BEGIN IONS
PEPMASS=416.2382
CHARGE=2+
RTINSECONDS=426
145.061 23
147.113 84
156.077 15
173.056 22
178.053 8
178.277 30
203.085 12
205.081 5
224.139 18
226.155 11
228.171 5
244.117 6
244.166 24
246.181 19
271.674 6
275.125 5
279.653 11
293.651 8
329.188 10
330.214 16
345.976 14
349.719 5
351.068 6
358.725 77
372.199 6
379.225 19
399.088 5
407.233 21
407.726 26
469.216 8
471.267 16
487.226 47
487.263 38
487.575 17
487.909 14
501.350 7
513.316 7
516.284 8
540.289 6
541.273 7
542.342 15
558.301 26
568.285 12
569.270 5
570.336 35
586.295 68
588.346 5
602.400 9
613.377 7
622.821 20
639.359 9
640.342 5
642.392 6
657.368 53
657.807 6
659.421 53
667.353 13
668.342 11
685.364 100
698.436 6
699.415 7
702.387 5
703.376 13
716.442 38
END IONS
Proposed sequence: DGKERVK
Reliability: 0.55
Measured neutral mass: 830.462 Da
Matched peaks: 145.06 (a2), 147.11 (y1), 173.06 (b2), 228.17 (y2-18), 246.18 (y2), 293.65 (b5^2+), 330.21 (y5^2+), 349.72 (y6-18^2+), 358.73 (y6^2+), 407.23 (parent-18^2+), 407.73 (parent-17^2+), 471.27 (int GKER), 513.32 (y4-18), 558.30 (a5), 568.29 (b5-18), 569.27 (b5-17), 586.30 (b5), 642.39 (y5-17), 657.37 (a6), 659.42 (y5), 667.35 (b6-18), 668.34 (b6-17), 685.36 (b6), 698.44 (y6-18), 699.42 (y6-17), 716.44 (y6)

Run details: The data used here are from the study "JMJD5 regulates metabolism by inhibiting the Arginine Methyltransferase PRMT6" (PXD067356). The study covers Homo sapiens and Mus musculus. Experimental condition: genotype: JMJD5 wild type. Digestion enzyme: trypsin. MS2 spectra: HCD, acquired on Orbitrap Fusion Lumos.